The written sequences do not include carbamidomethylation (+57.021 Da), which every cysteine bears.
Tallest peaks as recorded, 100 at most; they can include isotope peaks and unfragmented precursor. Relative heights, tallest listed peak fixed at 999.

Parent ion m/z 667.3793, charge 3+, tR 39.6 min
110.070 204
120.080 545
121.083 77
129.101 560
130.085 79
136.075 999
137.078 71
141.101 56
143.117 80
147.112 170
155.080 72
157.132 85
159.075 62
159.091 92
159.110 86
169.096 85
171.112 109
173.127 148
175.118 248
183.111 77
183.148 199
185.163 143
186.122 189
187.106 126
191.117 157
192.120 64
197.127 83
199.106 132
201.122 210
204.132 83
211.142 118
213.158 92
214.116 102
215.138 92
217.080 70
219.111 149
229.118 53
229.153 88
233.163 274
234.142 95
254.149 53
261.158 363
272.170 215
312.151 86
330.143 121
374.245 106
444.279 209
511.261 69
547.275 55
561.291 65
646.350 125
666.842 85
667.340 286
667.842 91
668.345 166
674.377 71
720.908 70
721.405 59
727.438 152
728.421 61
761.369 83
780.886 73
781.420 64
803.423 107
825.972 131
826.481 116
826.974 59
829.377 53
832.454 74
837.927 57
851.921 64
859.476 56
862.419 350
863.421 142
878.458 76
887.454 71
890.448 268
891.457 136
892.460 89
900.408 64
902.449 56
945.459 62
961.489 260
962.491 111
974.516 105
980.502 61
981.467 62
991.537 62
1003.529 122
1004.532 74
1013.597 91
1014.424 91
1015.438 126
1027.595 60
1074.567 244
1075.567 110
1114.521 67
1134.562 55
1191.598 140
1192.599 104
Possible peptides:
1) VSYPIYHIENIVKPISK (90%)
Mods: none; Elemental formula: C95H150N22O25; Precursor mass error: +0.9 ppm; Explained intensity: 24%; Bond coverage: 7 of 16; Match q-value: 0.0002; Precursor neutral mass: 1999.116 Da
Identified fragments: 147.112: y1, 234.142: y2, 444.279: y4, 1027.595: y9, 720.908: y12²⁺, 825.972: y14²⁺, 187.106: b2, 129.101: y1-H2O, 130.085: y1-NH3, 169.096: b2-H2O, 159.110: a2, 110.070: H immonium, 136.075: Y immonium, 137.078: Y immonium iso1, 721.405: y12²⁺ iso1, 826.481: y14²⁺ iso1

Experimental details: The sample: organism: human gut metagenome; material: feces (ex vivo cultured gut microbiota). The protease here was trypsin. Instrument = Orbitrap Exploris 480; fragmentation = HCD.